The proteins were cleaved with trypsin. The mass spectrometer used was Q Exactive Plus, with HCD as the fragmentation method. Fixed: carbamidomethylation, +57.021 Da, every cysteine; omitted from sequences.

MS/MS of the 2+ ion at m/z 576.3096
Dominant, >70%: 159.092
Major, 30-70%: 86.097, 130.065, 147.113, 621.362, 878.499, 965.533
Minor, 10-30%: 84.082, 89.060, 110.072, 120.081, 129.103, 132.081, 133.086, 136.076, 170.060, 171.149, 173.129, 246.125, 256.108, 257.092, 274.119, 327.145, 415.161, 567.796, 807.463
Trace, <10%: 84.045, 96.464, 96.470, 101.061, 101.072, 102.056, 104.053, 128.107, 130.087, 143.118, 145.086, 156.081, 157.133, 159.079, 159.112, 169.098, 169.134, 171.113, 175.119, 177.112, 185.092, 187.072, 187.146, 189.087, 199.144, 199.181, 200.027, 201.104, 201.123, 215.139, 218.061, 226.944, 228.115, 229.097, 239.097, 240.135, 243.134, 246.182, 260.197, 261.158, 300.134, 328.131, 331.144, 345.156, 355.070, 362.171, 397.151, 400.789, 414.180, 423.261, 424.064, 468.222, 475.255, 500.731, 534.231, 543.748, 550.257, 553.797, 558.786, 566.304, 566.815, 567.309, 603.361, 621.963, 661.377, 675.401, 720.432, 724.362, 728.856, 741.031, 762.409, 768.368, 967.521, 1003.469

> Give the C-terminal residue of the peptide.
K, lysine.

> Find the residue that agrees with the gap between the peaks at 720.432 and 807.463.
The spacing of 87.031 matches serine (S), whose residue mass is 87.032.

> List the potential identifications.
WSASVPTYIK 0.99

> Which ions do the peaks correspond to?
84.082 [K-NH3 immonium]; 86.097 [L/I immonium]; 129.103 [y1-H2O+]; 130.087 [y1-NH3+]; 136.076 [Y immonium]; 147.113 [y1+]; 159.079 [internal SA]; 159.092 [W immonium]; 246.125 [a2+]; 256.108 [b2-H2O+]; 260.197 [y2+]; 274.119 [b2+]; 327.145 [b3-H2O+]; 345.156 [b3+]; 362.171 [internal PTY]; 414.180 [b4-H2O+]; 423.261 [y3+]; 475.255 [internal PTYI]; 567.309 [parent-H2O++]; 567.796 [parent-NH3++]; 621.362 [y5+]; 720.432 [y6+]; 807.463 [y7+]; 878.499 [y8+]; 965.533 [y9+]

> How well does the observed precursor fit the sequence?
+2.1 ppm, based on a calculated m/z of 576.3084.